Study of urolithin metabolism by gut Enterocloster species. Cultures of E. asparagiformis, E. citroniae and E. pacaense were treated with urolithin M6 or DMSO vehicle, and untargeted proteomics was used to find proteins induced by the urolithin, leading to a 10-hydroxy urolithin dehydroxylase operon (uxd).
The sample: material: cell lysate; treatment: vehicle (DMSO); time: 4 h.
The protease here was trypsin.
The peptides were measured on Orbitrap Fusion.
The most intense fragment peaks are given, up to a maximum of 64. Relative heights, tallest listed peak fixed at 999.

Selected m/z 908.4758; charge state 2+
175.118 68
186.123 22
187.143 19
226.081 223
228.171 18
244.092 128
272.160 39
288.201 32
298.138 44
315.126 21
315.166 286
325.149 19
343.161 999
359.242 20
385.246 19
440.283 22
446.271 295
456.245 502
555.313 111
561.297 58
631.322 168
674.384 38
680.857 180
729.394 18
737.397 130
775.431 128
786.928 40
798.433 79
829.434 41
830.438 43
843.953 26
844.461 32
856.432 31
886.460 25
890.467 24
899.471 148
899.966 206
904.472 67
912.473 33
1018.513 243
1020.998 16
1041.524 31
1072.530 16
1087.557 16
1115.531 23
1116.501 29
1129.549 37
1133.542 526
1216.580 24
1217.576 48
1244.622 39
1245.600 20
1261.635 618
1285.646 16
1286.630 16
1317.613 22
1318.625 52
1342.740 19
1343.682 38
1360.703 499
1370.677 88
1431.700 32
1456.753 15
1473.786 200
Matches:
1) [Acetyl]-SNVIVKDNETLDSALR, probability 99%
Modifications: acetylation on the N-terminus
Chemical formula: C76H130N22O29
Calculated monoisotopic mass: 1814.9374 Da
Precursor mass error: -0.2 ppm
Matched intensity: 89%
Bonds covered: 15 of 15
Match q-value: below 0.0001
Species: Enterocloster hominis
Measured neutral mass: 1814.937 Da
Annotation: 175.118 y1+, 288.201 y2+, 359.242 y3+, 446.271 y4+, 561.297 y5+, 674.384 y6+, 775.431 y7+, 904.472 y8+, 1018.513 y9+, 1133.542 y10+, 1261.635 y11+, 631.322 y11++, 1360.703 y12+, 680.857 y12++, 1473.786 y13+, 737.397 y13++, 786.928 y14++, 843.953 y15++, 244.092 b2+, 343.161 b3+, 456.245 b4+, 555.313 b5+, 798.433 b7+, 912.473 b8+, 1041.524 b9+, 1370.677 b12+, 886.460 y8-H2O+, 1115.531 y10-H2O+, 1343.682 y12-NH3+, 1456.753 y13-NH3+, 226.081 b2-H2O+, 325.149 b3-H2O+, 315.166 a3+, 899.471 precursor-H2O++, 899.966 precursor-NH3++, 228.171 int(VK), 844.461 y15++ M+1
Likely interfering peptide: TIGILTSGGDAPGMNAAIR, 2+, precursor 907.97. Ions: 272.160 b3+, 385.246 b4+, 829.434 y8+, 1317.613 y14+